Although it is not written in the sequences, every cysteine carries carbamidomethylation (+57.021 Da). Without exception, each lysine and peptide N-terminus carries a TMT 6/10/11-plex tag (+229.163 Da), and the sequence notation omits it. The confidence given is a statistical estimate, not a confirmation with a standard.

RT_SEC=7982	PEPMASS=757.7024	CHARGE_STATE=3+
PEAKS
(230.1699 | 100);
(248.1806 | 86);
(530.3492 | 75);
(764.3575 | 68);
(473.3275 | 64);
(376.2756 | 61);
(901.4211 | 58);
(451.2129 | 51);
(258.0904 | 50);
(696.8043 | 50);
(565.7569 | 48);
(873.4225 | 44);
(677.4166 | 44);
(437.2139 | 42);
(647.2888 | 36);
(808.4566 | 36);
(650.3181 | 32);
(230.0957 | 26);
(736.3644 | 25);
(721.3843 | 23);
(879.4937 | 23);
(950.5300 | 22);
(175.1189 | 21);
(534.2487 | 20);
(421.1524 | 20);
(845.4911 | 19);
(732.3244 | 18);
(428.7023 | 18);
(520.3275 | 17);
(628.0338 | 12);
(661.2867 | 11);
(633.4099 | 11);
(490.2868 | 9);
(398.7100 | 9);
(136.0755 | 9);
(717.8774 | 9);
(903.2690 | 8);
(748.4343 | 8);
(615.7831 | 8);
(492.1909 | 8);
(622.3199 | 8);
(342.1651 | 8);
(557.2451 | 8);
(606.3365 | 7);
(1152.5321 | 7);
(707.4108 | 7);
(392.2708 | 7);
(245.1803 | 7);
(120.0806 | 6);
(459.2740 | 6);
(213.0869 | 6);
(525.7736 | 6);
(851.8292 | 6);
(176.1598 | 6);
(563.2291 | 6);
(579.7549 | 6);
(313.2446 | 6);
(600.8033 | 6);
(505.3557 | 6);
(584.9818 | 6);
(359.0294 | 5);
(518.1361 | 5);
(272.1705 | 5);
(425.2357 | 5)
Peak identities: 376.2756 y1 +K; 473.3275 y2 +P; 530.3492 y3 +G; 677.4166 y4 +F; 808.4566 y5 +M; 879.4937 y6 +A; 950.5300 y7 +A; 490.2868 b2 +PY; 650.3181 b3 +C; 764.3575 b4 +N; 901.4211 b5 +H; 451.2129 b5++; 579.7549 b7++ +PC; 661.2867 b8++ +Y; 696.8043 b9++ +A; 732.3244 b10++ +A; 622.3199 a3; 736.3644 a4; 873.4225 a5; 230.0957 internal-PC-CO; 258.0904 internal-PC; 421.1524 internal-PCY; 492.1909 internal-PCYA; 563.2291 internal-PCYAA; 120.0806 imm. F; 136.0755 imm. Y; 230.1699 whole tag
Hits:
- PYCNHPCYAAMFGPK - high
Chemical formula: C97[13C]8H153N23[15N]2O25S3
Share of listed intensity explained: 64%
Measured neutral mass: 2270.085 Da
Order taken from the database: P1-Y2, P6-C7

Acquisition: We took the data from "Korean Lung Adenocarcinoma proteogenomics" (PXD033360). The sample under study is from Homo sapiens. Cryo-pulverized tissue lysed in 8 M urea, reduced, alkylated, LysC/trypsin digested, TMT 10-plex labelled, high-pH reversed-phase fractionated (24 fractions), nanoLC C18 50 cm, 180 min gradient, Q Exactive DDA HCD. Sample details: material: lung tissue; clinical group: never-smoker lung adenocarcinoma without EGFR or ALK alteration; extract: tryptic peptides, high-pH reversed-phase fraction, global proteome; fraction: 4. The proteins had been digested by trypsin. The measurements used Q Exactive as the mass spectrometer and HCD for fragmentation.